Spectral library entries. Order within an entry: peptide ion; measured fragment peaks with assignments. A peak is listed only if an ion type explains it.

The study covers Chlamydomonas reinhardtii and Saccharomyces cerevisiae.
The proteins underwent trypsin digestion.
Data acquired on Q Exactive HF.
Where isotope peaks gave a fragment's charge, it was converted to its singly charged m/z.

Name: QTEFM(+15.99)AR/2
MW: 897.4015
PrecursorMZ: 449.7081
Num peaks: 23
74.0607 25 Imm-T
84.0449 40 Imm-E-H2O
101.0713 39 a1
102.0554 81 Imm-E
112.0875 10 Imm-R-NH3
120.0810 72 Imm-F
158.0932 15 y1-NH3
175.1191 72 y1
202.1195 14 a2
212.1032 40 b2-H2O
213.0871 38 b2-NH3
246.1563 100 y2
270.6334 19 y4²⁺
329.1940 48 y3-CH4SO
341.1475 15 b3-H2O
342.1332 13 b3-NH3
393.1906 75 y3
476.2618 98 y4-CH4SO
540.2595 88 y4
605.3047 91 y5-CH4SO
651.2906 21 y5-H2O
669.3020 58 y5
706.3536 9 y6-CH4SO
Match confidence: 0.99

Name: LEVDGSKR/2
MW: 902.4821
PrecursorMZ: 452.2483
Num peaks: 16
72.0816 29 Imm-V
84.0447 8 Imm-E-H2O
84.0814 32 Imm-K-NH3
86.0971 100 Imm-L/I
102.0552 14 Imm-E
112.0870 10 Imm-R-NH3
129.1133 4 Imm-R
175.1194 49 y1
215.1394 68 a2
243.1340 49 b2
386.7008 10 y7-H2O²⁺
395.7057 7 y7²⁺
447.2680 38 y4
562.2941 23 y5
661.3631 82 y6
790.4032 6 y7
Match confidence: 0.95

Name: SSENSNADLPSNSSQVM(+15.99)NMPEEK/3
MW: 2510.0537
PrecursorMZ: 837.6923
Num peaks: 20
175.0728 8 b2
258.1452 11 y2-H2O
276.1559 9 y2
281.1259 5 internal PSN-H2O
299.1342 7 internal PSN
356.1441 9 internal PEE
386.1686 11 internal PSNS
502.2521 100 y4
619.2384 5 b6
633.2844 7 y5
747.3297 15 y6
797.3417 18 y14²⁺
805.2979 8 b8
894.3732 39 y7
901.3605 9 b9-NH3
918.3758 6 b9
993.4327 16 y8
995.4394 4 y18-NH3²⁺
1104.4713 5 y20²⁺
1121.5137 6 y9
Match confidence: 0.98

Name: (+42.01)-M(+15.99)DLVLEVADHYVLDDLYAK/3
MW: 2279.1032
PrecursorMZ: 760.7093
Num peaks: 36
162.0584 9 a1
185.1650 7 internal LV-CO
190.0535 100 b1
201.1240 19 y2-NH3
213.1600 9 internal LV
218.1502 25 y2
229.1181 23 internal DL
241.0824 7 b2-CH4SO
243.1335 11 internal LE
305.0800 91 b2
328.1865 17 internal DLV
342.2007 10 internal VLE
344.1438 6 internal LDD
381.2131 18 y3
390.1695 23 a3
418.1641 42 b3
441.2738 5 internal DLVL
494.2993 14 y4
517.2358 12 b4
609.3225 16 y5
724.3498 13 y6
825.9098 7 y14²⁺
837.4382 23 y7
918.4839 19 y8-H2O
936.5057 20 y8
1099.5664 24 y9
1236.6298 28 y10
1351.6580 19 y11
1422.6945 26 y12
1521.7469 8 y13
1632.7990 6 y14-H2O
1650.8009 6 y14
1763.8826 46 y15
1862.9517 26 y16
1976.0360 6 y17
2091.0620 17 y18
Match confidence: 0.99